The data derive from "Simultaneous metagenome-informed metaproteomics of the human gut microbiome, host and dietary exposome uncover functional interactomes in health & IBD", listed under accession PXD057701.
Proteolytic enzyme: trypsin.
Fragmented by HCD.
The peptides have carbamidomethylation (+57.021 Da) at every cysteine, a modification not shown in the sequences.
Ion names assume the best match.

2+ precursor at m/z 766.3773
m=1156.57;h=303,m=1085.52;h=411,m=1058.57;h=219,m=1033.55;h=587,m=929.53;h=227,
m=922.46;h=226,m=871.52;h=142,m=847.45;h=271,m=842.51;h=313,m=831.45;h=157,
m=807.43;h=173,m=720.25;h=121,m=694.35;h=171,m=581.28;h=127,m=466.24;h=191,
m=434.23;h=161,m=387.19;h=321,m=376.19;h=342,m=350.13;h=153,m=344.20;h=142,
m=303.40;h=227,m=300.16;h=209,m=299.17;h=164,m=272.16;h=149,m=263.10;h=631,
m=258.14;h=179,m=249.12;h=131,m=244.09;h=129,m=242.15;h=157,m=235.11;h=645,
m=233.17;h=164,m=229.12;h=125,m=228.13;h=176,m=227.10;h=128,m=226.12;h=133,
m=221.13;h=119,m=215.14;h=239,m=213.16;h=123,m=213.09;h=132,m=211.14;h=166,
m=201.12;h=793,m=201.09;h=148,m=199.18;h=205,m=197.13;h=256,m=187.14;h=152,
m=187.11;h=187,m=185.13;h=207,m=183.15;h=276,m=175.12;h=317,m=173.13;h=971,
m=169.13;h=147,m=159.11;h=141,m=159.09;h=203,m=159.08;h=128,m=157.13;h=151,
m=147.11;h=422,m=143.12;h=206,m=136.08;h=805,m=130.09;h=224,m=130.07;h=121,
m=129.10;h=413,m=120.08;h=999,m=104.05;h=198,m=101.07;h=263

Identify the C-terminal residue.
Arginine, i.e. R.

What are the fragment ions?
175.12 y1+ +R, 466.24 y3+ +QY, 581.28 y4+ +D, 694.35 y5+ +L, 807.43 y6+ +I, 922.46 y7+ +D, 1085.52 y8+ +Y, 1156.57 y9+ +A, 263.10 b2+ +DF, 376.19 b3+ +L, 235.11 a2+, 350.13 internal AYD, 101.07 imm. Q, 120.08 imm. F, 136.08 imm. Y

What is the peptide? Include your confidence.
DFLAYDILDQYR (secure)

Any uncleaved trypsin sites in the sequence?
No missed sites.